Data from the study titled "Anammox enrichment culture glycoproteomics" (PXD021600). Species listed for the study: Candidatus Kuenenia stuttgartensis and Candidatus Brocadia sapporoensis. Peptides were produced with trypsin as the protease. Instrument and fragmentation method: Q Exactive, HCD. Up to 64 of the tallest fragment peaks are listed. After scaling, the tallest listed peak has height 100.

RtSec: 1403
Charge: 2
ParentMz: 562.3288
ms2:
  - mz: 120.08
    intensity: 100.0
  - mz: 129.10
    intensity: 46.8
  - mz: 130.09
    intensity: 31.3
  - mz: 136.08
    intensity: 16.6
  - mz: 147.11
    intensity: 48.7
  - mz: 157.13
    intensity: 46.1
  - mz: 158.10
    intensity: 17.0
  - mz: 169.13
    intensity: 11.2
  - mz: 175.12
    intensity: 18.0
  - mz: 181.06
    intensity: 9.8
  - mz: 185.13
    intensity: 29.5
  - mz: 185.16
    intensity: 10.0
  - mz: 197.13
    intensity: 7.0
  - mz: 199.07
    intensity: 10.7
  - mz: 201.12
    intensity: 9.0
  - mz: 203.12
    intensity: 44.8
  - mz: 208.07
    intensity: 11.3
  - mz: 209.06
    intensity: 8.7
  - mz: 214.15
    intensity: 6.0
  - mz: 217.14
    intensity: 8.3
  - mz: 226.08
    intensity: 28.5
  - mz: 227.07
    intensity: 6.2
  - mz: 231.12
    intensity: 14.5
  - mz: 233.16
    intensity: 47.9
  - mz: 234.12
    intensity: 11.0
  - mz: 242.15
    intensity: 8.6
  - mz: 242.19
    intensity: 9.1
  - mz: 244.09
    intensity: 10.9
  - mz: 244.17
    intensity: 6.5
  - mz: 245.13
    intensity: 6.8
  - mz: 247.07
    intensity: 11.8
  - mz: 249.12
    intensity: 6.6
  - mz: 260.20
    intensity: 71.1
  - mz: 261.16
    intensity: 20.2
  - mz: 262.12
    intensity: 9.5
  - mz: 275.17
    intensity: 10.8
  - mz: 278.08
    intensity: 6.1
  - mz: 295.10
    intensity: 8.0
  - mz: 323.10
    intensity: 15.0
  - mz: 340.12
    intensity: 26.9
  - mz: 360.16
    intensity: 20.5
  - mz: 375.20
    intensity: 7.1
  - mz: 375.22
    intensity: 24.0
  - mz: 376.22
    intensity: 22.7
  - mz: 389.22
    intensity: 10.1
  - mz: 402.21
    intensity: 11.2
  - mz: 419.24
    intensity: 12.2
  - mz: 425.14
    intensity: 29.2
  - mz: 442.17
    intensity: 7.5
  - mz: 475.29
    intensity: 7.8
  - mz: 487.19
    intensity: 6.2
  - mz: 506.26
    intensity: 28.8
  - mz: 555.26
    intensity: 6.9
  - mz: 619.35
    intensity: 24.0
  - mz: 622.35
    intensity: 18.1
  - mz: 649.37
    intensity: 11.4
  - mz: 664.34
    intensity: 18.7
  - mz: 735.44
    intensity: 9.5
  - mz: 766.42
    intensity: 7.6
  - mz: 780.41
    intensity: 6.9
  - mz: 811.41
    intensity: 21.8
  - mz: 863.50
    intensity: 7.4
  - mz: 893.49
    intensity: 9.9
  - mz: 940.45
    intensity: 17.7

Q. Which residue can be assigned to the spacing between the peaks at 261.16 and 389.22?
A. Here the gap is 128.06, a match for glutamine (Q) with its residue mass of 128.06.

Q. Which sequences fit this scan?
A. FIQIFVTGAK [0.99]

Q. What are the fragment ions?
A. imm(F) (120.08) | y1-H2O (129.10) | y1-NH3 (130.09) | y1 (147.11) | y2-NH3 (201.12) | a2 (233.16) | b2 (261.16) | y3 (275.17) | y4 (376.22) | b3 (389.22) | y5 (475.29) | y6 (622.35) | b5 (649.37) | y7 (735.44) | y8 (863.50)

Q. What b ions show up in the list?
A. b2, b3 and b5.

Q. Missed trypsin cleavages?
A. Zero.

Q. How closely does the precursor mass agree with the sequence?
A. The mass error is -0.6 ppm, as the calculated m/z is 562.3291.

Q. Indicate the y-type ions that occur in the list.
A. y1, y3, y4, y5, y6, y7 and y8.